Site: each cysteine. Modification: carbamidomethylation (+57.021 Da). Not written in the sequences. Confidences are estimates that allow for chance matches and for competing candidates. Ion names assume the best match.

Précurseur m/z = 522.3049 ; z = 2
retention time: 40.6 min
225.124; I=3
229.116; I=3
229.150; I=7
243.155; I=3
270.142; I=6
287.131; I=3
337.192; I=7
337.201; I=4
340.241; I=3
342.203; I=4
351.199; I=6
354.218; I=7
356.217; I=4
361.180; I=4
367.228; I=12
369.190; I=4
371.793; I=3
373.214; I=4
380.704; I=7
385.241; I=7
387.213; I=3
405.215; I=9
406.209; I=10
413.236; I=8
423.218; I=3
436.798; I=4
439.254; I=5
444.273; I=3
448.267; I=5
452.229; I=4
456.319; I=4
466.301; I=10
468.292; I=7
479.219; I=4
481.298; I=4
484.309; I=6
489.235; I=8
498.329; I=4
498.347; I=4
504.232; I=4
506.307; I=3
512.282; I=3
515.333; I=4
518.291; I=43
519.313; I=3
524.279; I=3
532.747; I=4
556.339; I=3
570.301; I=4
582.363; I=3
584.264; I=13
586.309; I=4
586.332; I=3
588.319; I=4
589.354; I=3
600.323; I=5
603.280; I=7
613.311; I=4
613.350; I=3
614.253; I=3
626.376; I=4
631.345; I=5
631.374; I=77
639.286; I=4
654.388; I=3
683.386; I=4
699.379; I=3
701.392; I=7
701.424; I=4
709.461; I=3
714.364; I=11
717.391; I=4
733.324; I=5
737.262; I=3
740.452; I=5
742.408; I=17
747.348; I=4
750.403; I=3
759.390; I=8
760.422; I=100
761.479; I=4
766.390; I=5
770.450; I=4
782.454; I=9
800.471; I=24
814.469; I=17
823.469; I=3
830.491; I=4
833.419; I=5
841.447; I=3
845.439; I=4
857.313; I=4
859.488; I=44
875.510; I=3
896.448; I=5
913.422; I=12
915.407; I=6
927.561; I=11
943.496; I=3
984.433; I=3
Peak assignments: 405.215: y3; 518.291: y4; 631.374: y5; 760.422: y6; 859.488: y7; 413.236: b4; 740.452: b7; 287.131: y2-NH3; 742.408: y6-H2O; 385.241: a4; 342.203: int LVQ(+0.98); 356.217: int Q(+0.98)LL
ID: ALVQ(+0.98)LLTER
Probability: 99%
PTMs: deamidation on Q4
Theoretical neutral mass: 1042.6023 Da
Precursor mass error: -6.7 ppm
Explained intensity: 41%
Bond coverage: 6 of 8
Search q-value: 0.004
Protein: chorismate mutase (CCNA_01173, A0A0H3C6N4)
Protein positions: 33-41
Species: Caulobacter vibrioides
Precursor neutral mass: 1042.595 Da
Order not fixed by the main ion series: A1-L2, E8-R9

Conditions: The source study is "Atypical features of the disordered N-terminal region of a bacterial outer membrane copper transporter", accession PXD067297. The sample was prepared from Caulobacter vibrioides NA1000. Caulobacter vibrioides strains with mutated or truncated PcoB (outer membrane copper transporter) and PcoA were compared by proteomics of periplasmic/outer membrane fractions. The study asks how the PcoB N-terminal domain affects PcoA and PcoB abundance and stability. Enzymatic digestion was performed using trypsin. Data were collected on timsTOF Pro.